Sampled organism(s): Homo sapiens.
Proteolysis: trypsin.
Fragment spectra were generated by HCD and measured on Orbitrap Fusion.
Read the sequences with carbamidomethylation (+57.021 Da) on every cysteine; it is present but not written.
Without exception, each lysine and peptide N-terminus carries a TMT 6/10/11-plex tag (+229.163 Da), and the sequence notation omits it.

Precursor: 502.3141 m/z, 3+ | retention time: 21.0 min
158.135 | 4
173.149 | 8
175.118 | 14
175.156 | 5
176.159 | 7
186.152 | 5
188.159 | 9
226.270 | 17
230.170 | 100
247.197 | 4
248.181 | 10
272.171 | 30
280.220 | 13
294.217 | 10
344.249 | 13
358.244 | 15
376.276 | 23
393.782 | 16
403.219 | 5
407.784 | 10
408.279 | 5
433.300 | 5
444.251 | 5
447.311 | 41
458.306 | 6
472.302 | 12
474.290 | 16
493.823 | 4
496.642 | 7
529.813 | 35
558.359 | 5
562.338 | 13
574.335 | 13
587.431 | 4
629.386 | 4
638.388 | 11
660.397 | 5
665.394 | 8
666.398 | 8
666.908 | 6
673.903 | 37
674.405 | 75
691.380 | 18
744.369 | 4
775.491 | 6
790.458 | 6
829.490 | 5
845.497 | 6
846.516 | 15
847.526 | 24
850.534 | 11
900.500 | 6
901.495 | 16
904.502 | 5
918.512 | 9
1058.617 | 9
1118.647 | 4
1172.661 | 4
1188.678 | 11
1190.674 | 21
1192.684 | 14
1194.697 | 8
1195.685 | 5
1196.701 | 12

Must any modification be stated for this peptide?
Yes, the peptide is modified: deamidation on N5.

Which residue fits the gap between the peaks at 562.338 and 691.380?
Observed 129.042, residue mass 129.043, matched to glutamate (E).

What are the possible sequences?
KQVEN(deam)AK (0.99)

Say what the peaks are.
230.170: whole tag; 447.311: y2+; 529.813: b5++; 376.276: y1+; 691.380: y4+; 901.495: y6-NH3+; 358.244: b2++; 562.338: y3+; 472.302: b4++; 294.217: b1++; 407.784: b3++; 918.512: y6+; 1058.617: b5+; 496.642: parent-NH3+++; 790.458: y5+; 900.500: y6-H2O+; 587.431: b1+

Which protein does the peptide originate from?
LIM domain and actin-binding protein 1 (LIMA1, Q9UHB6), residues 634 to 640.

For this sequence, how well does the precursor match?
Calculated m/z 502.3149 implies an error of -1.6 ppm.

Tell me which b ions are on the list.
b1, b2, b3, b4 and b5.

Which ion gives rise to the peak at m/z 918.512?
Assignment for m/z 918.512: y6+, i.e. the last 6 residues (QVENAK), charge 1+.